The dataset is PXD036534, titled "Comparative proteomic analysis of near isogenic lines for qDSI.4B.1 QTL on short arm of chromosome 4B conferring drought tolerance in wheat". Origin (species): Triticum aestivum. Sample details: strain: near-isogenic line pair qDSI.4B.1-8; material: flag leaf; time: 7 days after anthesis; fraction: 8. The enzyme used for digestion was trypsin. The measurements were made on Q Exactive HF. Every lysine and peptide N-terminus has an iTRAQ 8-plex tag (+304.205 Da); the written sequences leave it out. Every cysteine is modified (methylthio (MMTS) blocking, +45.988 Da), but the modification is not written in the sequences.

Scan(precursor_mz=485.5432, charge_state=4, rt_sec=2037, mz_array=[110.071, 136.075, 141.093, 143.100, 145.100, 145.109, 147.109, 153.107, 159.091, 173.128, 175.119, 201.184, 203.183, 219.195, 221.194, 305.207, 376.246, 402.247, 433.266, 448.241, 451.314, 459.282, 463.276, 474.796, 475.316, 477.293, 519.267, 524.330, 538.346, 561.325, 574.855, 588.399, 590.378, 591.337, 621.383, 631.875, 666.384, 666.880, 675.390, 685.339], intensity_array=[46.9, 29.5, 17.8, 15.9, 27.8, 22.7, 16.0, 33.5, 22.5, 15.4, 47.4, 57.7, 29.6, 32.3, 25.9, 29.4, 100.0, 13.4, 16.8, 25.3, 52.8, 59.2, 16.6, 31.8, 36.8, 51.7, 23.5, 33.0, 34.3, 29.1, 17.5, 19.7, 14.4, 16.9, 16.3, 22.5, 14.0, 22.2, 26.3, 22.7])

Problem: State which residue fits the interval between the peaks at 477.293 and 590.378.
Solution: The interval measures 113.085 and matches leucine or isoleucine (L/I), residue mass 113.084.

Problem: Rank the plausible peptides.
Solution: ATLSNTVNKLNR
Posterior probability: 0.99
Lower-ranked matches: n/a

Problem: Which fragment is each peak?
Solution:
175.119 → y1
376.246 → b1
402.247 → y3
459.282 → b2-H2O
474.796 → y5++
477.293 → b2
524.330 → y6++
574.855 → y7++
590.378 → b3
631.875 → y8++
666.384 → y9-H2O++
666.880 → y9-NH3++
675.390 → y9++

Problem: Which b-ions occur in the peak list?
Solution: b1, b2 and b3.

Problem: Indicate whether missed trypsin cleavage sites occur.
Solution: 1: after K9.

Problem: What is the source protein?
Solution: At4g15545-like C-terminal domain-containing protein (LOC123132360, A0A3B5YZX3), residues 107 to 118 (shared; other genes: 2).

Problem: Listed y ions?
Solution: y1, y3, y5, y6, y7, y8 and y9.